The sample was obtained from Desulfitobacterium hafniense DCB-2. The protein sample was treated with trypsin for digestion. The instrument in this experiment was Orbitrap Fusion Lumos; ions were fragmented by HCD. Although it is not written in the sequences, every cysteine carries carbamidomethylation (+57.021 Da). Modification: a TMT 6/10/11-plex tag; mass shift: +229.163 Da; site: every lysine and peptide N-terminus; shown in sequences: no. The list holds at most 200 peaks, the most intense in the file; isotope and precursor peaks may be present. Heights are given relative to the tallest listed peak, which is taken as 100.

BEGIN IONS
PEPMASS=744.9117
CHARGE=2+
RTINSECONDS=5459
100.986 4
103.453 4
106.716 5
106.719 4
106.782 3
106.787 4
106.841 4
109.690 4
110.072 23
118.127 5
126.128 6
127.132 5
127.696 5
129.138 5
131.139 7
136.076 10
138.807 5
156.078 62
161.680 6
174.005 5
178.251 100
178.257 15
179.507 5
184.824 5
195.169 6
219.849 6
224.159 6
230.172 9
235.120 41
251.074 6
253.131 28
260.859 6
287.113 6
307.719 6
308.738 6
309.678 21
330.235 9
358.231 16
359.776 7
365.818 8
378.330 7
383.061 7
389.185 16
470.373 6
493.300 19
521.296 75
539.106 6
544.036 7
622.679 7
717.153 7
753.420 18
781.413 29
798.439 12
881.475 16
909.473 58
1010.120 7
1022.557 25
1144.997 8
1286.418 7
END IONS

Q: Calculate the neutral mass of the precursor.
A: 1487.809 Da, the result of (m/z minus 1.00728) times 2.

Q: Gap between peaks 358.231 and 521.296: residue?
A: Between the peaks lies a gap of 163.065, matching tyrosine (Y), for which the residue mass is 163.063.

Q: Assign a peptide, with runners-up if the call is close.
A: GAYPYQLITPH - 99%

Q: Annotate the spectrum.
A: 110.072: immonium H | 126.128: tag reporter | 127.132: tag reporter | 129.138: tag reporter | 131.139: tag reporter | 136.076: immonium Y | 156.078: y1 | 230.172: cleaved tag | 235.120: y2-H2O | 253.131: y2 | 330.235: a2 | 358.231: b2 | 389.185: internal PYQ | 493.300: a3 | 521.296: b3 | 753.420: a5 | 781.413: b5 | 881.475: a6 | 909.473: b6 | 1022.557: b7

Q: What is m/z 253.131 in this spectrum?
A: At m/z 253.131: y2, corresponding to the last 2 residues (PH), charge 1+.

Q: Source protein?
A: Molybdopterin oxidoreductase (Dhaf_2338, B8FTD5), residues 744 to 754.

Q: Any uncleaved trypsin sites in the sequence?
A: It has none.